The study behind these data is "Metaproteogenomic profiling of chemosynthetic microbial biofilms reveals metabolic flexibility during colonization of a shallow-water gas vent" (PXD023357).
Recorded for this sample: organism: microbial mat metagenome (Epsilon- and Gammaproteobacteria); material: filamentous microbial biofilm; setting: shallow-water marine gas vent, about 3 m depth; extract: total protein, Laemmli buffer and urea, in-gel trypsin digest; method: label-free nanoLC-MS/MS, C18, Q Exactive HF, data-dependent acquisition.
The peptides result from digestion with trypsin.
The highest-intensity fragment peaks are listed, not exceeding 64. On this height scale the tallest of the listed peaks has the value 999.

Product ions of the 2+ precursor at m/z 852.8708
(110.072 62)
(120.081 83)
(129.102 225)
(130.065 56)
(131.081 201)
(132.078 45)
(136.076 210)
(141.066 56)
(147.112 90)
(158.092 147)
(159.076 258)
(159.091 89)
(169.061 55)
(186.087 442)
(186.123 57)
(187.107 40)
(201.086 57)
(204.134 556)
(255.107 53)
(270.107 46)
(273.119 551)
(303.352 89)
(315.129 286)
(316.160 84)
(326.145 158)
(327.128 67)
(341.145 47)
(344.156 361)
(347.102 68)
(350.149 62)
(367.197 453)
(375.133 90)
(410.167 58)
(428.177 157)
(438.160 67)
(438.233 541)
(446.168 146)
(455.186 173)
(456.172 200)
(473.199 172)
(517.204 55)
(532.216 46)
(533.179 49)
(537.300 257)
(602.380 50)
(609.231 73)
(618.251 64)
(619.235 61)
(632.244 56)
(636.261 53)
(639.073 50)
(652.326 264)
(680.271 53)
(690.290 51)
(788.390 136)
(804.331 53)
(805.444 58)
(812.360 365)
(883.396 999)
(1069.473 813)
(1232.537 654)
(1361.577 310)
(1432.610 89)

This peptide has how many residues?
15 residues long.

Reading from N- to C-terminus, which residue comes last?
It is lysine (K).

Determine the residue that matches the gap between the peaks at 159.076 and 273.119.
The two peaks differ by 114.043; this matches asparagine (N), residue mass 114.043.

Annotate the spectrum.
y1 at 147.112; y2 at 204.134; y3 at 367.197; y4 at 438.233; y5 at 537.300; y6 at 652.326; y7 at 812.360; y8 at 883.396; y9 at 1069.473; y10 at 1232.537; y11 at 1361.577; y12 at 1432.610; b2 at 159.076; b3 at 273.119; b4 at 344.156; b5 at 473.199; b6 at 636.261; y1-H2O at 129.102; y2-H2O at 186.123; y2-NH3 at 187.107; b2-H2O at 141.066; b3-H2O at 255.107; b4-H2O at 326.145; b4-NH3 at 327.128; b5-H2O at 455.186; b5-NH3 at 456.172; b6-H2O at 618.251; b6-NH3 at 619.235; b7-H2O at 804.331; a2 at 131.081; a4 at 316.160; AN-CO internal at 158.092; AN internal at 186.087; AE internal at 201.086; NAE internal at 315.129; AC(cam)D internal at 347.102; YW internal at 350.149; C(cam)DV internal at 375.133; AC(cam)DV internal at 446.168; WAC(cam)D internal at 533.179; imm Y at 136.076; imm W at 159.091

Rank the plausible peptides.
1. SANAEYWAC(cam)DVAYGK (confident)

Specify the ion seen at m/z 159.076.
The ion observed at m/z 159.076 is b2. It represents the first 2 residues (SA), charge 1+.

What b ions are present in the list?
b2, b3, b4, b5 and b6.

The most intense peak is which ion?
The peak at m/z 883.396 is y8: the last 8 residues (ACDVAYGK), charge 1+.

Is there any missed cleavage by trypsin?
Zero.